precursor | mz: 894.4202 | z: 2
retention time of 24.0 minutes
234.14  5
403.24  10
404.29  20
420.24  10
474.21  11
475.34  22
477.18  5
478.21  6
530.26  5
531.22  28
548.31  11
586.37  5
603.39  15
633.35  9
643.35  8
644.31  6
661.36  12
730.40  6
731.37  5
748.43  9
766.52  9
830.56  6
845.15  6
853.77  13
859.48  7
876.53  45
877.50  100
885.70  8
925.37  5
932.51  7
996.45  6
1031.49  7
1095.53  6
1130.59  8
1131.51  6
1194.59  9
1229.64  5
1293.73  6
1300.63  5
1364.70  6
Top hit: QGHTAVVVASGADSEM[+15.9949]GR
Confidence in the match: 90%
Also possible: nothing close
Mods: oxidation on M16
Calculated monoisotopic mass: 1786.8268 Da
Precursor error: -0.5 ppm
Matched intensity: 17%
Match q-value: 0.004
Observed mass: 1786.826 Da
Order not fixed by the main ion series: G2-T4, S10-R18
Peak annotations: 925.37 is y9, 996.45 is y10, 1095.53 is y11, 548.31 is y11++, 1194.59 is y12, 1293.73 is y13, 1364.70 is y14, 830.56 is y17++, 477.18 is b5-H2O, 478.21 is b5-NH3, 932.51 is b10-H2O, 885.70 is precursor-H2O++

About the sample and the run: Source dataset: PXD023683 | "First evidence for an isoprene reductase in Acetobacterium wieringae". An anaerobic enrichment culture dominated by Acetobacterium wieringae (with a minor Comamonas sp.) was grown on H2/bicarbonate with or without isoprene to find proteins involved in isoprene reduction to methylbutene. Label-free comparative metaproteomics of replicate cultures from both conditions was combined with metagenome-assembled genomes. Sample conditions: organism: enrichment culture (Acetobacterium wieringae and Comamonas sp.); material: cells; medium: H2/bicarbonate minimal medium; treatment: no isoprene; time: 10 days. Protease: trypsin. Data were collected with HCD fragmentation on Orbitrap Fusion Lumos. Fragment tolerance: 0.5 m/z.